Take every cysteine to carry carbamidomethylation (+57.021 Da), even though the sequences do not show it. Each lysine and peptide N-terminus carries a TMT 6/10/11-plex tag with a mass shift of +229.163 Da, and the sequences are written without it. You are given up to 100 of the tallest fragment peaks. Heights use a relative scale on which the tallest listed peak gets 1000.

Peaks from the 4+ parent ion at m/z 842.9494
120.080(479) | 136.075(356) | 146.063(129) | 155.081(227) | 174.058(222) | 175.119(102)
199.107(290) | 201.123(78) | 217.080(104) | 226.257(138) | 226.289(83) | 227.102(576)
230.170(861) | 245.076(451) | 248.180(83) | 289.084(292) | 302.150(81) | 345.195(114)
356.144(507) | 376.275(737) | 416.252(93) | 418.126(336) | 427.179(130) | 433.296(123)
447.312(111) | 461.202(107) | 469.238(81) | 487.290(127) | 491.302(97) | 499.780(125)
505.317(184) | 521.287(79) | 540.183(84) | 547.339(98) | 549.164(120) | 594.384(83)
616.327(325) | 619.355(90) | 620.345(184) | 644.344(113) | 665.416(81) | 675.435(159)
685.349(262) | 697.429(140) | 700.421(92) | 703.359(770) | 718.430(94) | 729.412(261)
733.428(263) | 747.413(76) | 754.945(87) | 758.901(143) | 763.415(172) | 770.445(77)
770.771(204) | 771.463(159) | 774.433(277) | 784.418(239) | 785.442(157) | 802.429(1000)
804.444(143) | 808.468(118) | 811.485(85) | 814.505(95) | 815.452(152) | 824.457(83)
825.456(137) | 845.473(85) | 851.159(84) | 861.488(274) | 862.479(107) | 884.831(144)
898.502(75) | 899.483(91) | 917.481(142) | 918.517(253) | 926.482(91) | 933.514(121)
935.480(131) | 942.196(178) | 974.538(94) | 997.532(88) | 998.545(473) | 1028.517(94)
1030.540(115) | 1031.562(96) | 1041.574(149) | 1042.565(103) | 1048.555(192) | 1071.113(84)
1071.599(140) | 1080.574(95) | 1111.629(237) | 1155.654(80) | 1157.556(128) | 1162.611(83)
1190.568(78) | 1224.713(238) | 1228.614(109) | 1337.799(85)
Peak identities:
- y_1 +K, 376.275
- y_2 +D, 491.302
- y_3 +E, 620.345
- y_4 +L, 733.428
- y_5 +Q, 861.488
- y_6 +H, 998.545
- y_6^2, 499.780
- y_7 +L, 1111.629
- y_8 +I, 1224.713
- y_9 +I, 1337.799
- b_1 +W, 416.252
- b_2 +A, 487.290
- b_3 +E, 616.327
- b_4 +S, 703.359
- b_5 +V, 802.429
- b_6 +P, 899.483
- b_7 +E, 1028.517
- b_8 +E, 1157.556
- b_9 +A, 1228.614
- y_19-NH3^2, 1162.611
- b_4-H2O, 685.349
- b_5-H2O, 784.418
- a_5, 774.433
- internal-PGF, 302.150
- internal-PEE, 356.144
- internal-PEEA, 427.179
- imm. F, 120.080
- tag ion, 230.170
Assignment: WAESVPEEAPGFSNTSLIILHQLEDK 0.99
Modifications: only the fixed ones
Calculated mass: 3367.7706 Da
Mass error: -0.6 ppm
Matched intensity: 45%
Bonds covered: 18 of 25
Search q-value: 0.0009
Source protein: Nuclear pore complex protein Nup133 (NUP133, Q8WUM0)
Taxon: Homo sapiens
Order taken from the database: P10-L17

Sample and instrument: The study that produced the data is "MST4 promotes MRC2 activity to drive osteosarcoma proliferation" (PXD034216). The sample material stems from Homo sapiens. Recorded for this sample: strain: SaOS-2; material: osteosarcoma cells; tmt mix: MST4 overexpression and empty vector control, three replicates each. The protease here was trypsin. These are HCD spectra acquired on Orbitrap Fusion.